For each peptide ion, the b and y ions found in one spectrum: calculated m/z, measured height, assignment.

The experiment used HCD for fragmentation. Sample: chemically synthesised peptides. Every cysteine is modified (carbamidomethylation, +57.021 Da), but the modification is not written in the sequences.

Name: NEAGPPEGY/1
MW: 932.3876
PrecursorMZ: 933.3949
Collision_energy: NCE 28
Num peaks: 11
244.093 3 b2
315.130 2 b3
372.151 3 b4
465.198 10 y4
469.204 4 b5
562.251 100 y5
566.257 1 b6
619.272 31 y6
690.309 9 y7
695.299 6 b7
752.321 3 b8

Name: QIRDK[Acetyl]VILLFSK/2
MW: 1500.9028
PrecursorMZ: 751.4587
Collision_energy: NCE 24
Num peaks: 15
147.113 28 y1
234.145 76 y2
381.213 78 y3
448.272 15 b7^2+
494.297 39 y4
504.814 76 b8^2+
561.356 76 b9^2+
607.381 13 y5
634.890 32 b10^2+
678.406 15 b11^2+
895.536 45 b7
1008.620 71 b8
1121.704 100 b9
1268.772 85 b10
1355.805 13 b11

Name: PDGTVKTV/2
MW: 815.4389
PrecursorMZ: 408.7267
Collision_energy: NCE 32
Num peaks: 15
118.086 42 y1
213.087 76 b2
219.134 100 y2
270.108 48 b3
299.663 2 b6^2+
347.229 83 y3
350.187 42 b7^2+
371.156 76 b4
446.297 17 y4
470.225 33 b5
547.345 4 y5
598.320 22 b6
604.366 33 y6
699.367 14 b7
719.393 61 y7

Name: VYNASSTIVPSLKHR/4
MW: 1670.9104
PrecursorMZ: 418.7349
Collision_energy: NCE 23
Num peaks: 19
175.119 7 y1
263.139 9 b2
312.178 4 y2
320.698 4 y5^2+
350.885 4 y9^3+
369.224 93 y6^2+
377.182 11 b3
418.759 100 y7^2+
440.273 4 y3
448.219 12 b4
475.301 28 y8^2+
525.825 20 y9^2+
535.251 3 b5
553.357 2 y4
569.341 18 y10^2+
612.857 3 y11^2+
640.389 9 y5
737.442 42 y6
836.510 5 y7

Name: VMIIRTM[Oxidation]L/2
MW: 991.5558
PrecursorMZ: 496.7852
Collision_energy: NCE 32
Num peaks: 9
132.102 5 y1
231.116 31 b2
344.200 4 b3
380.185 3 y3
536.286 15 y4
613.385 3 b5
649.370 55 y5
762.454 100 y6
893.495 26 y7

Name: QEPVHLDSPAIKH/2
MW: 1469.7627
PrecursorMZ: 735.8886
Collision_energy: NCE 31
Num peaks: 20
156.077 100 y1
258.108 9 b2
284.172 22 y2
355.161 3 b3
397.256 3 y3
454.230 3 b4
509.277 17 y9^2+
558.812 2 y10^2+
565.346 5 y5
607.338 38 y11^2+
652.378 8 y6
704.373 4 b6
767.405 9 y7
880.489 10 y8
906.432 4 b8
1017.548 10 y9
1074.521 4 b10
1187.605 12 b11
1213.669 12 y11
1315.700 7 b12

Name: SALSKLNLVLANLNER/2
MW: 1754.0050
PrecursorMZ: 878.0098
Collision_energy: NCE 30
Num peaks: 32
159.076 15 b2
175.119 16 y1
272.160 33 b3
304.162 5 y2
359.193 42 b4
418.204 13 y3
487.287 20 b5
521.306 1 y9^2+
531.289 11 y4
600.372 57 b6
645.331 30 y5
698.917 32 y12^2+
714.414 23 b7
716.369 60 y6
742.433 35 y13^2+
790.954 1 b15^2+
798.975 17 y14^2+
827.499 23 b8
829.453 100 y7
834.494 3 y15^2+
926.567 19 b9
928.521 86 y8
1039.651 9 b10
1041.605 40 y9
1110.688 5 b11
1155.648 96 y10
1224.731 2 b12
1268.732 82 y11
1337.815 2 b13
1396.827 11 y12
1483.859 13 y13
1580.901 2 b15